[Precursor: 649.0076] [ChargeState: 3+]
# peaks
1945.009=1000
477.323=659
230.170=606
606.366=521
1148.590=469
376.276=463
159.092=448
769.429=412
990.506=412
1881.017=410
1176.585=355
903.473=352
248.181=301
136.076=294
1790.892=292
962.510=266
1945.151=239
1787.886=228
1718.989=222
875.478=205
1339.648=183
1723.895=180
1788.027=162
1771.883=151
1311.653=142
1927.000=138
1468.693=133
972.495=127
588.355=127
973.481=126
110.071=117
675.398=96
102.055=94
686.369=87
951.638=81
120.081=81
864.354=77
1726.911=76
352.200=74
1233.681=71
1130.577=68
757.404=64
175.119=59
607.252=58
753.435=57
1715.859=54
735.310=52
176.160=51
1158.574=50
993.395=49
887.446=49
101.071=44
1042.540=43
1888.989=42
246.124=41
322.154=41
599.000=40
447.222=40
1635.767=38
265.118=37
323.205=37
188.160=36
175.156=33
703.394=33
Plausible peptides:
#1 [TMT6plex]-SRTEAESWYQ[Deamidated]TK[TMT6plex]	high, 99%
Precursor mass error: +0.8 ppm
Intensity explained: 68%
Bond coverage: 7 of 11
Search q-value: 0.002
Protein: Keratin, type II cytoskeletal 5 (KRT5, P13647)
Organism: Homo sapiens
Observed mass: 1944.001 Da
Residues whose order the peaks leave open: S1-E4, A5-E6
Identified fragments:
102.055,imm E
136.076,imm Y
159.092,imm W
230.170,cleaved tag
352.200,b4(2+)
376.276,y1
477.323,y2
588.355,y3-H2O
606.366,y3
675.398,a4
686.369,b4-NH3
703.394,b4
757.404,b5-NH3
769.429,y4
875.478,a6
903.473,b6
962.510,a7
972.495,b7-H2O
973.481,b7-NH3
990.506,b7
1042.540,y6
1148.590,a8
1158.574,b8-H2O
1176.585,b8
1311.653,a9
1339.648,b9
1468.693,b10
1945.009,parent

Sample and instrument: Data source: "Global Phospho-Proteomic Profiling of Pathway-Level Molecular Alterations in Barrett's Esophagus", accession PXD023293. The biological source of the sample is Homo sapiens. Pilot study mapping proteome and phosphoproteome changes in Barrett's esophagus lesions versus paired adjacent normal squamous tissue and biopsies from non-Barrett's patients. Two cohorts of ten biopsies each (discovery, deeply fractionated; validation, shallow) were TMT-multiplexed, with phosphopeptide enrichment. Conditions of this sample: material: esophageal biopsy; multiplexed: Barrett's esophagus, paired adjacent normal and non-Barrett's control biopsies. Proteolytic enzyme: trypsin. Which instrument? Q Exactive HF-X. Processing: isotope clusters collapsed and converted to charge 1; other peaks left as measured.